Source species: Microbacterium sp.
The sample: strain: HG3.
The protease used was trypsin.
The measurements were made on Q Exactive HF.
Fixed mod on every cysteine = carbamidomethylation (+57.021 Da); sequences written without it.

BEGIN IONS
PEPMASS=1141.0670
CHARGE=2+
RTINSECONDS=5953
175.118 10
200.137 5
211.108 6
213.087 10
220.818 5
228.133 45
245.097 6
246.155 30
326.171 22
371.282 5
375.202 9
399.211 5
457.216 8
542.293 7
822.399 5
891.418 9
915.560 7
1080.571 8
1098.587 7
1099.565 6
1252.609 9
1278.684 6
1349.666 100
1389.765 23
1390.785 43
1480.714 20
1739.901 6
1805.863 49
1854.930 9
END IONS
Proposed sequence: VQFTPDLMPGDVTGSLVYDAR
Confidence: very likely, 90%
Close rivals: n/a
Monoisotopic mass: 2280.1096 Da
Precursor mass error: +4.3 ppm
Matched intensity: 67%
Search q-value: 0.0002
Identified fragments: 175.12 = y1 +R | 246.16 = y2 +A | 1080.57 = y10 | 1252.61 = y12 +GD | 1349.67 = y13 +P | 1480.71 = y14 +M | 1805.86 = y17 +PDL | 228.13 = b2 +VQ | 375.20 = b3 +F | 211.11 = b2-NH3 | 200.14 = a2 | 213.09 = int. PD | 326.17 = int. PDL
Probable second peptide in the scan: KANLDFSDPYVDSLQSLLVR/2 at m/z 1140.60, with 542.29 = b5 | 891.42 = b8 | 915.56 = y8 | 1389.77 = y12